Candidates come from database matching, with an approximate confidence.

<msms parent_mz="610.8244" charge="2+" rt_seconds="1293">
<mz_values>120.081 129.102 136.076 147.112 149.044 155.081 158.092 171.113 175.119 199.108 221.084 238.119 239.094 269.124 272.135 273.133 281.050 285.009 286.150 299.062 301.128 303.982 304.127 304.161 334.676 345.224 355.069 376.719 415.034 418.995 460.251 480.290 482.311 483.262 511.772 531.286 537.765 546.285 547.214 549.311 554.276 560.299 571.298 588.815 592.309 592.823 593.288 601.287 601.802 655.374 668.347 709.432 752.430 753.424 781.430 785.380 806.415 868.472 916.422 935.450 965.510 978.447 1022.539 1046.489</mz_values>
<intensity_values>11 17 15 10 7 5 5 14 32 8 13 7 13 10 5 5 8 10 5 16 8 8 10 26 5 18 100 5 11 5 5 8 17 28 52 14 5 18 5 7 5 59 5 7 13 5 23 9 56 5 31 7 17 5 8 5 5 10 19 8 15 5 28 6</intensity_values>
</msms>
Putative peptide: TPGPSLHADAVR
How sure: 99%
Molecular formula: C52H85N17O17
Theoretical neutral mass: 1219.6309 Da
Backbone bonds with an ion: 9 of 11
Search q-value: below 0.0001
Neutral mass: 1219.634 Da
Order not shown by the fragments: P4-S5, A10-V11
Labelled peaks: y(1)-NH3 (158.092); a(2) (171.113); y(1) (175.119); b(2) (199.108); b(3)-H2O (238.119); y(6)++ (334.676); y(3) (345.224); y(4) (460.251); y(9)++ (483.262); y(10)++ (511.772); y(5) (531.286); y(11)++ (560.299); y(6) (668.347); y(7) (781.430); y(9) (965.510); y(10) (1022.539)
Probably co-isolated: EREQELFNR, charge 2, m/z 610.81; its peaks: b(2) (286.150); y(4) (549.311); b(6) (785.380); y(6) (806.415); b(8) (1046.489)

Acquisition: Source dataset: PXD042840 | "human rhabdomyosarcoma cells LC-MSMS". Sample origin: Homo sapiens. Conditions of this sample: strain: RD cell line; EV-A71 strain H; material: cells; medium: DMEM with 2% FBS; treatment: EV-A71 infection + vehicle (PBS); dose: MOI 0.01; time: 24 h. The peptides result from digestion with trypsin. Peptides were fragmented with HCD and the spectra were recorded on Q Exactive HF.